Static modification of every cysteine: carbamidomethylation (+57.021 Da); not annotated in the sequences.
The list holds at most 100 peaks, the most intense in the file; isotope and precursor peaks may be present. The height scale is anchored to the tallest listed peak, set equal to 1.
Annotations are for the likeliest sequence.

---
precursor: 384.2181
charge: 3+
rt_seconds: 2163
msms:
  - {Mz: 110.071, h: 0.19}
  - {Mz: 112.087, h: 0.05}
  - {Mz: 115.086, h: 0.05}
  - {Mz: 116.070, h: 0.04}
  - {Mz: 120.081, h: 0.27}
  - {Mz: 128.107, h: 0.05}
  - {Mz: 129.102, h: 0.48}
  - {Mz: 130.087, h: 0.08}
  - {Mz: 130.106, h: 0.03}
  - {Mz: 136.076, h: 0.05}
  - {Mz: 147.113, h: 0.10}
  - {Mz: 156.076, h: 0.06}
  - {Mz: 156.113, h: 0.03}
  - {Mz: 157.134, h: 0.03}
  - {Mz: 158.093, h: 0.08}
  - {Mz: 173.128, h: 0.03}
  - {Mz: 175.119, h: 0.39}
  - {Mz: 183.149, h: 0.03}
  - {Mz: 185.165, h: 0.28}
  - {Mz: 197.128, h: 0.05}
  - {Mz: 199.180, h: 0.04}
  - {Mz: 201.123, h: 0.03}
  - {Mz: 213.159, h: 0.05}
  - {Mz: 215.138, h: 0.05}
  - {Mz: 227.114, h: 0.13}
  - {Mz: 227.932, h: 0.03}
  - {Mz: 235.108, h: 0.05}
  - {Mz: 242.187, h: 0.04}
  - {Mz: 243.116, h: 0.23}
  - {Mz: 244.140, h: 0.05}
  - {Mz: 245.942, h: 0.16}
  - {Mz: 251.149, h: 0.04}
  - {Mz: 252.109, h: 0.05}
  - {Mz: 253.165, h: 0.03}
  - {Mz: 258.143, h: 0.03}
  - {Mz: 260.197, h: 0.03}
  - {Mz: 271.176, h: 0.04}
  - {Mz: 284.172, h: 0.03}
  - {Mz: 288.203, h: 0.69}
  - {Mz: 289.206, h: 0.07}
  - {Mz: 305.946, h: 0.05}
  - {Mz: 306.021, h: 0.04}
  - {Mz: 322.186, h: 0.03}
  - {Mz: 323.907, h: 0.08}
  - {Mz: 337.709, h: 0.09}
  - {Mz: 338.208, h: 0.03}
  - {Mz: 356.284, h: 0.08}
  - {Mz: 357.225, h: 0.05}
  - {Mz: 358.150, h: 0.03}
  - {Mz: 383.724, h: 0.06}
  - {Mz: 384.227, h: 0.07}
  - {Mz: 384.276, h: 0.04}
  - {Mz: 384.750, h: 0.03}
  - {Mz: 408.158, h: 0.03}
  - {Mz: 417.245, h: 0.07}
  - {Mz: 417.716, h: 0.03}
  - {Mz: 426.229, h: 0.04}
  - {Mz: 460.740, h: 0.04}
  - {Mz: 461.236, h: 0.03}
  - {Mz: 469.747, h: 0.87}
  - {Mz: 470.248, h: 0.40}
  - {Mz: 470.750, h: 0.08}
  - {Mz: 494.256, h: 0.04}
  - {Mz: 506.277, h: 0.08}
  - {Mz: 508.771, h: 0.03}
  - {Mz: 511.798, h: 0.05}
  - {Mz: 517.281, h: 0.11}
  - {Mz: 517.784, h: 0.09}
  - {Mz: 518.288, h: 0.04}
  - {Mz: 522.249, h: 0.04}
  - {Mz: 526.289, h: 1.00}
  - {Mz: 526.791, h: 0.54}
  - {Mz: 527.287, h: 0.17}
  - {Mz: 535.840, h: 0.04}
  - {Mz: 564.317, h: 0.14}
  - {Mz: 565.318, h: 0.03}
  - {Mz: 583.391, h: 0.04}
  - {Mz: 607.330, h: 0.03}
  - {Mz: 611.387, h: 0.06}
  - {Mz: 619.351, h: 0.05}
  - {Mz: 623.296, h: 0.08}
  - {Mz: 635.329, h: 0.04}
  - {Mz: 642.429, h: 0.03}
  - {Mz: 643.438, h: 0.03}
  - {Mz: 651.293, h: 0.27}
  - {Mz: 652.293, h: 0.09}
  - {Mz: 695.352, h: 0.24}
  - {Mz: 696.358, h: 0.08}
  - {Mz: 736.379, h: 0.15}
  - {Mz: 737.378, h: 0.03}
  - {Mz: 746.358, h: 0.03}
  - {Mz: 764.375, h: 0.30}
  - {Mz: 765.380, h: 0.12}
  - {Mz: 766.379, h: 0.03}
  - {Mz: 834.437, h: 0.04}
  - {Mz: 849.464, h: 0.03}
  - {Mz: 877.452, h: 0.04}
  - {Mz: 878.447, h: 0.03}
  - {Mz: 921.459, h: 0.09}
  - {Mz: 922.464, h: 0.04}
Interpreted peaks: 175.119 = y(1); 288.203 = y(2); 417.245 = y(3); 564.317 = y(4); 695.352 = y(5); 426.229 = y(6)++; 469.747 = y(7)++; 526.289 = y(8)++; 213.159 = b(2); 158.093 = y(1)-NH3; 271.176 = y(2)-NH3; 417.716 = y(6)-NH3++; 921.459 = y(7)-NH3; 460.740 = y(7)-H2O++; 461.236 = y(7)-NH3++; 517.281 = y(8)-H2O++; 185.165 = a(2); 173.128 = internal LS-CO; 201.123 = internal LS; 244.140 = internal SR; 357.225 = internal LSR; 408.158 = internal MFE; 522.249 = internal SRMF; 112.087 = imm(R-NH3); 120.081 = imm(F); 289.206 = y(2) isotope; 470.248 = y(7)++ isotope; 470.750 = y(7)++ 2nd isotope; 517.784 = y(8)-H2O++ isotope; 518.288 = y(8)-H2O++ 2nd isotope; 526.791 = y(8)++ isotope; 565.318 = y(4) isotope; 696.358 = y(5) isotope; 922.464 = y(7)-NH3 isotope
Plausible peptides:
1. VLSRMFEIR 99%
PTMs: none
Monoisotopic mass: 1149.6328 Da
Share of listed intensity explained: 56%
Measured neutral mass: 1149.632 Da
Order not fixed by the main ion series: none

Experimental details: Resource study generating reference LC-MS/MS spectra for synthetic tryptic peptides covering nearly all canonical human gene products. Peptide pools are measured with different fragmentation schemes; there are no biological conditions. Conditions of this sample: run type: standard. Tandem mass spectra were obtained by HCD. These are synthetic peptides, not a digest.